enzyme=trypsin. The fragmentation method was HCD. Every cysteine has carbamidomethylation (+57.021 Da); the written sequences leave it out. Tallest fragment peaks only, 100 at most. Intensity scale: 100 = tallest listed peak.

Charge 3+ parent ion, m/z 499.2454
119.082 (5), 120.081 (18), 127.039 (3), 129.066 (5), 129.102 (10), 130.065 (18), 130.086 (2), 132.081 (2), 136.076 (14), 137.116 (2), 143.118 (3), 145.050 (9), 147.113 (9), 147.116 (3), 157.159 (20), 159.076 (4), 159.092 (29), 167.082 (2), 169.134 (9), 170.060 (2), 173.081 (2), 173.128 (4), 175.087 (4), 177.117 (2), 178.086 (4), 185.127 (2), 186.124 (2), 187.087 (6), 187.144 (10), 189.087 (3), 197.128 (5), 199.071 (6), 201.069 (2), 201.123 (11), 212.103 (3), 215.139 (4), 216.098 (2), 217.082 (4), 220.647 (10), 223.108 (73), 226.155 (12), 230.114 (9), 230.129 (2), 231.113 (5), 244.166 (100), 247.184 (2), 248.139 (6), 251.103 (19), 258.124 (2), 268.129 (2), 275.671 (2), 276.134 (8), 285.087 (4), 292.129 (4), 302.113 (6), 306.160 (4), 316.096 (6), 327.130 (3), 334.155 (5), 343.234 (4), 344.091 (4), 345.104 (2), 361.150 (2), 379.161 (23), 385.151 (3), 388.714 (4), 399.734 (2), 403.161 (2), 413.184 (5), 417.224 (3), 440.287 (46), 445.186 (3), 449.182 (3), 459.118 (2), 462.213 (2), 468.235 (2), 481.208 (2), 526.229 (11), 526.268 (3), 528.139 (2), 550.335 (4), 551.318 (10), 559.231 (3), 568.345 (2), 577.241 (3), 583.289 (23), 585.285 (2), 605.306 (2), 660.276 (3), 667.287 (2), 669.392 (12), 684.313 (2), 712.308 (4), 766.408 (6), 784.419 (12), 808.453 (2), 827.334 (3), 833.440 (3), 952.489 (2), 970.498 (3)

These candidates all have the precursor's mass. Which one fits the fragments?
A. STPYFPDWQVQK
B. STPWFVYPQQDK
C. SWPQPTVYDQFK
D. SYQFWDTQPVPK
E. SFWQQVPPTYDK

D, which is SYQFWDTQPVPK.

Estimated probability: 99%
Peak labels:
mz,ion
120.08,F immonium
129.10,y(1)-H2O
130.09,y(1)-NH3
136.08,Y immonium
147.11,y(1)
159.09,W immonium
169.13,internal-PV-CO
189.09,internal-DT-CO
197.13,internal-PV
199.07,internal-DT-H2O
212.10,internal-TQ-H2O
217.08,internal-DT
220.65,y(4)^2
223.11,a(2)
226.16,y(2)-H2O
230.11,internal-TQ
244.17,y(2)
248.14,internal-QF-CO
251.10,b(2)
276.13,internal-QF
292.13,internal-YQ
302.11,internal-WD
306.16,internal-FW-CO
334.16,internal-FW
343.23,y(3)
361.15,b(3)-H2O
379.16,b(3)
385.15,internal-WDT-H2O
403.16,internal-WDT
440.29,y(4)
449.18,internal-FWD
462.21,internal-QFW
526.23,b(4)
551.32,y(5)-NH3
568.35,y(5)
577.24,internal-QFWD
669.39,y(6)
684.31,a(5)
712.31,b(5)
766.41,y(7)-H2O
784.42,y(7)
827.33,b(6)
952.49,y(8)-H2O
970.50,y(8)